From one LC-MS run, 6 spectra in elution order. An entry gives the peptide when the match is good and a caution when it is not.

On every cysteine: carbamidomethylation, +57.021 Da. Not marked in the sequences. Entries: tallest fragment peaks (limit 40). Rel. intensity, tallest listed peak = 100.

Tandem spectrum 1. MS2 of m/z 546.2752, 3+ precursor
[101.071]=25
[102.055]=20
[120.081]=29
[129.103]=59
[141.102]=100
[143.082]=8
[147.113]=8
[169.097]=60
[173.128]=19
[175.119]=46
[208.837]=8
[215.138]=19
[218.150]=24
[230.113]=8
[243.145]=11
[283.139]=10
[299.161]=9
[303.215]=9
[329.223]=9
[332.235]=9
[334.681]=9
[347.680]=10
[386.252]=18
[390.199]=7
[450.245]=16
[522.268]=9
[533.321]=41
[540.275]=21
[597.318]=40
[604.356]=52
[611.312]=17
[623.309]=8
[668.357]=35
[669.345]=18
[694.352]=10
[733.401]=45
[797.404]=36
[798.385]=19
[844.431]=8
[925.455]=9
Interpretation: [Delta:H(2)C(2)]-AANKEATQEAFM[Oxidation]KR - 90%
What each peak is:
[101.071]=25 immonium Q
[102.055]=20 immonium E
[120.081]=29 immonium F
[129.103]=59 unknown
[141.102]=100 a2
[143.082]=8 unknown
[147.113]=8 unknown
[169.097]=60 b2
[173.128]=19 unknown
[175.119]=46 y1
[208.837]=8 unknown
[215.138]=19 unknown
[218.150]=24 unknown
[230.113]=8 TQ internal
[243.145]=11 NK internal
[283.139]=10 b3
[299.161]=9 y4^2
[303.215]=9 y2
[329.223]=9 unknown
[332.235]=9 unknown
[334.681]=9 y5^2
[347.680]=10 b7-H2O^2
[386.252]=18 y3-CH4SO
[390.199]=7 y6-H2O^2
[450.245]=16 y3
[522.268]=9 b5-H2O
[533.321]=41 y4-CH4SO
[540.275]=21 b5
[597.318]=40 y4
[604.356]=52 y5-CH4SO
[611.312]=17 b6
[623.309]=8 unknown
[668.357]=35 y5
[669.345]=18 unknown
[694.352]=10 b7-H2O
[733.401]=45 y6-CH4SO
[797.404]=36 y6
[798.385]=19 unknown
[844.431]=8 unknown
[925.455]=9 y7

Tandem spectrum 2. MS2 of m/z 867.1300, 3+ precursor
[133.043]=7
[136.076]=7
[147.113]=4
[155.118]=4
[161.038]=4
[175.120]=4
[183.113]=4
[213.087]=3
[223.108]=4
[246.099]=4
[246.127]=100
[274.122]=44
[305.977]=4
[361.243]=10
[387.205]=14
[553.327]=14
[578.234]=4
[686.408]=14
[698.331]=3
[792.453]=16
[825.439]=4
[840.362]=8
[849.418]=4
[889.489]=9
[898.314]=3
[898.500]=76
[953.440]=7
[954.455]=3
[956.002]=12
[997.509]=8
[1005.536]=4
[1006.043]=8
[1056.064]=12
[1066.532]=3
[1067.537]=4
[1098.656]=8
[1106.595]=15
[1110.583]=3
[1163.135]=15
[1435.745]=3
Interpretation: CILTTVDPDTGVIDRKQPLDTLK picked at isotope +1 - 99%
What each peak is:
[133.043]=7 a1
[136.076]=7 unknown
[147.113]=4 y1
[155.118]=4 unknown
[161.038]=4 unknown
[175.120]=4 unknown
[183.113]=4 unknown
[213.087]=3 DP internal
[223.108]=4 unknown
[246.099]=4 unknown
[246.127]=100 a2
[274.122]=44 b2
[305.977]=4 unknown
[361.243]=10 y3
[387.205]=14 b3
[553.327]=14 unknown
[578.234]=4 unknown
[686.408]=14 y6
[698.331]=3 unknown
[792.453]=16 y14^2
[825.439]=4 unknown
[840.362]=8 unknown
[849.418]=4 unknown
[889.489]=9 y16-H2O^2
[898.314]=3 unknown
[898.500]=76 y16^2
[953.440]=7 unknown
[954.455]=3 unknown
[956.002]=12 y17^2
[997.509]=8 unknown
[1005.536]=4 unknown
[1006.043]=8 unknown
[1056.064]=12 y19^2
[1066.532]=3 unknown
[1067.537]=4 unknown
[1098.656]=8 y9
[1106.595]=15 y20^2
[1110.583]=3 b20-H2O^2
[1163.135]=15 y21^2
[1435.745]=3 unknown

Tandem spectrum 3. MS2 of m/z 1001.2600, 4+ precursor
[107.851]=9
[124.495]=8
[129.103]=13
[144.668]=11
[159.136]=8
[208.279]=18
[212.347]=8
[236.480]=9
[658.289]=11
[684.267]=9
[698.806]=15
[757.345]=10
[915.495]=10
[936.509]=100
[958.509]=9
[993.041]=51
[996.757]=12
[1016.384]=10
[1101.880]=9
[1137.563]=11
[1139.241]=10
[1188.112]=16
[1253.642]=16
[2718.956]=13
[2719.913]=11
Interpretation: VMDMLHSMGPDTVVITSSDLPSPQGSNYLIVLGSQRR picked at isotope +1 - 60% or none of these - 40%
What each peak is:
[107.851]=9 unknown
[124.495]=8 unknown
[129.103]=13 unknown
[144.668]=11 unknown
[159.136]=8 unknown
[208.279]=18 unknown
[212.347]=8 unknown
[236.480]=9 unknown
[658.289]=11 b12^2
[684.267]=9 unknown
[698.806]=15 b13-H2O^2
[757.345]=10 b14^2
[915.495]=10 unknown
[936.509]=100 y17^2
[958.509]=9 unknown
[993.041]=51 y18^2
[996.757]=12 p-NH3^4
[1016.384]=10 unknown
[1101.880]=9 unknown
[1137.563]=11 unknown
[1139.241]=10 unknown
[1188.112]=16 y22^2
[1253.642]=16 unknown
[2718.956]=13 unknown
[2719.913]=11 unknown

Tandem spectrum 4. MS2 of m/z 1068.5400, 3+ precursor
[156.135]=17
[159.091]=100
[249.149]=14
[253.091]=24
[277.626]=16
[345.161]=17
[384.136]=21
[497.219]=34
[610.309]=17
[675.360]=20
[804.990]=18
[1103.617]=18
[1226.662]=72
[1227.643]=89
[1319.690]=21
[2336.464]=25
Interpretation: DHMLIPVSMSELEKVDGLLTCCSVLINK picked at isotope +2 - 50% or DHMLIPVSMSELEKVDGLLTCCSVLIN[Deamidated]K picked at isotope +1 - 10% or none of these - 40%
A deamidated peptide is hard to tell from a heavier isotope of the unmodified one.
What each peak is, taking the likeliest candidate:
[156.135]=17 unknown
[159.091]=100 unknown
[249.149]=14 unknown
[253.091]=24 b2
[277.626]=16 unknown
[345.161]=17 unknown
[384.136]=21 b3
[497.219]=34 b4
[610.309]=17 b5
[675.360]=20 unknown
[804.990]=18 unknown
[1103.617]=18 unknown
[1226.662]=72 unknown
[1227.643]=89 unknown
[1319.690]=21 unknown
[2336.464]=25 unknown

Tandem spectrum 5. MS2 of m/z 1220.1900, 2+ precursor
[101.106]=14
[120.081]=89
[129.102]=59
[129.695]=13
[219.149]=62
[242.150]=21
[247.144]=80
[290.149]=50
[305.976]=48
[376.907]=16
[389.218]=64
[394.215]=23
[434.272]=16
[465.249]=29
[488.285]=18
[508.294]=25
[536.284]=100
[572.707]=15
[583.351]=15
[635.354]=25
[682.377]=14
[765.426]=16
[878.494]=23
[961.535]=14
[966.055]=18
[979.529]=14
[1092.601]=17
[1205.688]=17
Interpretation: FVFAAVKDTILQLNLKEYNLV picked at isotope +1 - 98%
What each peak is:
[101.106]=14 immonium K
[120.081]=89 immonium F
[129.102]=59 unknown
[129.695]=13 unknown
[219.149]=62 a2
[242.150]=21 LQ internal
[247.144]=80 b2
[290.149]=50 FAA internal
[305.976]=48 unknown
[376.907]=16 unknown
[389.218]=64 VFAA internal
[394.215]=23 b3
[434.272]=16 unknown
[465.249]=29 b4
[488.285]=18 unknown
[508.294]=25 a5
[536.284]=100 b5
[572.707]=15 unknown
[583.351]=15 unknown
[635.354]=25 b6
[682.377]=14 unknown
[765.426]=16 y6
[878.494]=23 b8
[961.535]=14 unknown
[966.055]=18 b17^2
[979.529]=14 b9
[1092.601]=17 b10
[1205.688]=17 b11

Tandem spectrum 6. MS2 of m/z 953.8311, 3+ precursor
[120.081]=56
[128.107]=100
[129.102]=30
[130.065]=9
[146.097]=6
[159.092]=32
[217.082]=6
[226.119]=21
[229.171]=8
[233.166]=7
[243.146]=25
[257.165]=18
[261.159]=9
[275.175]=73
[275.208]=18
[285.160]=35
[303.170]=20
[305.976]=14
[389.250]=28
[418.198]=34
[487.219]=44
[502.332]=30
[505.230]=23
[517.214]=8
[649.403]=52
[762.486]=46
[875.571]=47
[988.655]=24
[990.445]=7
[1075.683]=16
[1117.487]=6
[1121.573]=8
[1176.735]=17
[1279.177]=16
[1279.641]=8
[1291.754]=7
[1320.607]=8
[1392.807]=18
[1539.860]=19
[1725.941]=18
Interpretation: [Acetyl]-LFDSICNNKWFTDTSIILFLNKK - 85% or none of these - 15%
What each peak is:
[120.081]=56 immonium F
[128.107]=100 a1
[129.102]=30 y1-H2O
[130.065]=9 unknown
[146.097]=6 unknown
[159.092]=32 immonium W
[217.082]=6 TD internal
[226.119]=21 unknown
[229.171]=8 unknown
[233.166]=7 LF-CO internal
[243.146]=25 NK internal
[257.165]=18 unknown
[261.159]=9 LF internal
[275.175]=73 a2
[275.208]=18 y2
[285.160]=35 b2-H2O
[303.170]=20 b2
[305.976]=14 unknown
[389.250]=28 y3
[418.198]=34 b3
[487.219]=44 b4-H2O
[502.332]=30 y4
[505.230]=23 b4
[517.214]=8 CNNK internal
[649.403]=52 y5
[762.486]=46 y6
[875.571]=47 y7
[988.655]=24 y8
[990.445]=7 unknown
[1075.683]=16 y9
[1117.487]=6 b9-NH3
[1121.573]=8 y18^2
[1176.735]=17 y10
[1279.177]=16 unknown
[1279.641]=8 unknown
[1291.754]=7 y11
[1320.607]=8 b10
[1392.807]=18 y12
[1539.860]=19 y13
[1725.941]=18 y14

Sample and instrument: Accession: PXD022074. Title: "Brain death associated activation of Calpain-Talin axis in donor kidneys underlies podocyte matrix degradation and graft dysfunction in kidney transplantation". Organism of origin: Homo sapiens. Conditions of this sample: run type: fraction series; material: kidney cortex biopsy, pooled; fraction: gel slice 16. The sample was digested using trypsin. Recorded on Q Exactive HF.